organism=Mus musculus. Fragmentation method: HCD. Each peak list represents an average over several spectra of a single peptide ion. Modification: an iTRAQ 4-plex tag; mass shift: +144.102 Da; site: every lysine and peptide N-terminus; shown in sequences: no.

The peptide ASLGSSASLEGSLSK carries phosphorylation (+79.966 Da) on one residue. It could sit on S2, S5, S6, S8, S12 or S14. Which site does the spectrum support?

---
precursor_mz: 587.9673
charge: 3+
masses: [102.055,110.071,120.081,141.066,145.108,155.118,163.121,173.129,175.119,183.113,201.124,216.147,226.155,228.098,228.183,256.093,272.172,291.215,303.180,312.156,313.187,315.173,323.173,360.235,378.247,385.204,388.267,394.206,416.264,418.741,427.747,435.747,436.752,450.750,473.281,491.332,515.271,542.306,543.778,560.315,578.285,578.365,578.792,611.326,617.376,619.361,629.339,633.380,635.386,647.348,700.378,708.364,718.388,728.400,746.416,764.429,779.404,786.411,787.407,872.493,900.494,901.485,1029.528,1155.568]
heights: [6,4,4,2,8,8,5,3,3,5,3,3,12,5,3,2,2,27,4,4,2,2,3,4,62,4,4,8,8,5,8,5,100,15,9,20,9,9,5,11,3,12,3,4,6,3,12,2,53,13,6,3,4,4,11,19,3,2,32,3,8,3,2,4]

Evidence: b6 at 647.348 and b7 at 718.388. Fits S8. Does not fit S6. b5 at 560.315, b6 at 647.348 and b7 at 718.388: consistent with S8, not with S5. y4 at 578.365, y5 at 635.386 and y6 at 764.429 can be matched with the modification on S8, but not with it on S12. Site: S8. Peptide: ASLGSSAS[Phospho]LEGSLSK.

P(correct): 95%
Fragment matches:
291.22,y1
378.25,y2
491.33,y3
578.37,y4
635.39,y5
764.43,y6
216.15,b1
303.18,b2
416.26,b3
473.28,b4
560.32,b5
647.35,b6
718.39,b7
360.24,y2-H2O
617.38,y5-H2O
746.42,y6-H2O
542.31,b5-H2O
629.34,b6-H2O
700.38,b7-H2O
787.41,b8-H3PO4
900.49,b9-H3PO4
1029.53,b10-H3PO4
388.27,a3
619.36,a6
173.13,internal SL-CO
183.11,internal SL-H2O
201.12,internal SL
102.06,imm(E)
145.11,cleaved tag
901.49,b9-H3PO4 isotope